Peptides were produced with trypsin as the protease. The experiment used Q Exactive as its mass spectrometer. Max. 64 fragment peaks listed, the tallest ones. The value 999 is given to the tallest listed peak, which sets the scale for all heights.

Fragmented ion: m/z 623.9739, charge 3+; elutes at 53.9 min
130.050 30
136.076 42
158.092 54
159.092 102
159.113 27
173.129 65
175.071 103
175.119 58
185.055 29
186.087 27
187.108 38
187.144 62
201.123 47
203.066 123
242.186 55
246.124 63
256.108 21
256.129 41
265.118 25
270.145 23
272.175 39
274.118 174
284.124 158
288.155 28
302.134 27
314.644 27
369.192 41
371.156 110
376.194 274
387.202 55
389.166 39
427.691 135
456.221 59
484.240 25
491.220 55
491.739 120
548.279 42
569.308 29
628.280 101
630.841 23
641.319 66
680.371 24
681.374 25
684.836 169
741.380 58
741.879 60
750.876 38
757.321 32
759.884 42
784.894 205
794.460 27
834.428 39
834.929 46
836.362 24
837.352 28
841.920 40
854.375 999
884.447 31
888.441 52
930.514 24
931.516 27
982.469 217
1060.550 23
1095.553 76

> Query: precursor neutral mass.
The value is 1868.900 Da, the product of (m/z − 1.00728) and 3.

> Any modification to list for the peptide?
No, none.

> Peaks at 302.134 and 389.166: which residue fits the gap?
The residue matching the gap of 87.032 is serine (S), residue mass 87.032.

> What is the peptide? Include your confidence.
DSVSLSWLKPEHDGGSR
How sure: 99%
Alternative assignments: nothing close

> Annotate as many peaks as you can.
175.12: y(1), 376.19: y(4), 491.22: y(5), 628.28: y(6), 314.64: y(6)^2, 757.32: y(7), 854.38: y(8), 427.69: y(8)^2, 982.47: y(9), 491.74: y(9)^2, 1095.55: y(10), 548.28: y(10)^2, 641.32: y(11)^2, 684.84: y(12)^2, 741.38: y(13)^2, 784.89: y(14)^2, 834.43: y(15)^2, 203.07: b(2), 302.13: b(3), 389.17: b(4), 888.44: b(8), 158.09: y(1)-NH3, 836.36: y(8)-H2O, 837.35: y(8)-NH3, 185.06: b(2)-H2O, 284.12: b(3)-H2O, 371.16: b(4)-H2O, 484.24: b(5)-H2O, 175.07: a(2), 159.11: internal SV-CO, 173.13: internal SL-CO, 187.11: internal SV, 201.12: internal SL, 242.19: internal LK, 246.12: internal SW-CO, 256.11: internal SW-H2O, 270.15: internal SLS-H2O, 274.12: internal SW, 288.16: internal SLS, 369.19: internal LSW-H2O, 387.20: internal LSW, 159.09: immonium W, 741.88: y(13)^2 M+1, 834.93: y(15)^2 M+1